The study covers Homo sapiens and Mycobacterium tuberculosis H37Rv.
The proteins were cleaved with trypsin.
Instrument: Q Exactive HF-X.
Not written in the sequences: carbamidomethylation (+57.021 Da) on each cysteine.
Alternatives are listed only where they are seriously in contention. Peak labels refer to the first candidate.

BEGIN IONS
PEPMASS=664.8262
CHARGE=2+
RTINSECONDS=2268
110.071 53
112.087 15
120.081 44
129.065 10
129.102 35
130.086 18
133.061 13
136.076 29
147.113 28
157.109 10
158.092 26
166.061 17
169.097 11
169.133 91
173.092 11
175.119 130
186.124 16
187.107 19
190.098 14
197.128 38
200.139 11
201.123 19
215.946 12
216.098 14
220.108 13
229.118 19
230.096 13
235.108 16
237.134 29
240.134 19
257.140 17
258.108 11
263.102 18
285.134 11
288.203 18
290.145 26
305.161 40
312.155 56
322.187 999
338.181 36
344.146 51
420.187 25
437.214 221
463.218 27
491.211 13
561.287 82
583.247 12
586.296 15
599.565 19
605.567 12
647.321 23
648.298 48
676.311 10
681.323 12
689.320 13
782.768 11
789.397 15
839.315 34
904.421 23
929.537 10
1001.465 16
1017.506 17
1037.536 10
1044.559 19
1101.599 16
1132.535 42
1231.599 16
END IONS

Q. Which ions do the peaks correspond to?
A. y1-H2O = 129.102, y1-NH3 = 130.086, y1 = 147.113, a2 = 169.133, b2 = 197.128, b3 = 312.155, y5 = 561.287, y6 = 676.311, y7 = 789.397, y8 = 904.421, y9 = 1017.506, y10 = 1132.535, y11 = 1231.599

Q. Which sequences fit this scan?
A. PVDIDLDPSTEK
Assignment confidence: probable

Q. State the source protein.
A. Probable acyl-CoA dehydrogenase FadE6 (fadE6, P95228, Mycobacterium tuberculosis), residues 360 to 371.

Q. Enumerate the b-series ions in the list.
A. b2 and b3.

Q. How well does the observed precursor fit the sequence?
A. The error is -9.7 ppm relative to the theoretical m/z of 664.8326.